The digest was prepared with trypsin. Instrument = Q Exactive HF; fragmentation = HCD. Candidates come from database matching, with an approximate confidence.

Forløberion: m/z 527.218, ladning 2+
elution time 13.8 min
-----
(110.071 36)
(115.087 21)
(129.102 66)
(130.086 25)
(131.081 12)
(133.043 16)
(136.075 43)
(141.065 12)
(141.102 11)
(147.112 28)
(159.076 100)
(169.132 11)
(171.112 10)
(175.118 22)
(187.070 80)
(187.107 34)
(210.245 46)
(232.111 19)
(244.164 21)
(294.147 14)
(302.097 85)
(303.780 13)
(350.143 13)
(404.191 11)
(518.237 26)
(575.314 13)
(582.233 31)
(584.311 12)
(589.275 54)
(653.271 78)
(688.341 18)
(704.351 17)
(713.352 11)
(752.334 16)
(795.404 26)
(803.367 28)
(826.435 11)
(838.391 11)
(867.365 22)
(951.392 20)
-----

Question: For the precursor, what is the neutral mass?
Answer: 1052.421 Da, i.e. (m/z − 1.00728) × 2.

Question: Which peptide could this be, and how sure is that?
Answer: DADVAC(cam)QM(ox)K
ID confidence: 99%

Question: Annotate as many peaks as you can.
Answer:
147.112 y1
294.147 y2
582.233 y4
653.271 y5
752.334 y6
867.365 y7
187.070 b2
302.097 b3
129.102 y1-H2O
130.086 y1-NH3
404.191 y3-H2O
518.237 y4-CH4SO
589.275 y5-CH4SO
688.341 y6-CH4SO
803.367 y7-CH4SO
159.076 a2
171.112 VA internal
133.043 imm(C(cam))

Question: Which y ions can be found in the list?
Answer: y1, y2, y4, y5, y6 and y7.

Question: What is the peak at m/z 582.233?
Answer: That's y4 at m/z 582.233, in other words the last 4 residues (CQMK), charge 1+.

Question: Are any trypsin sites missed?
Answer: No.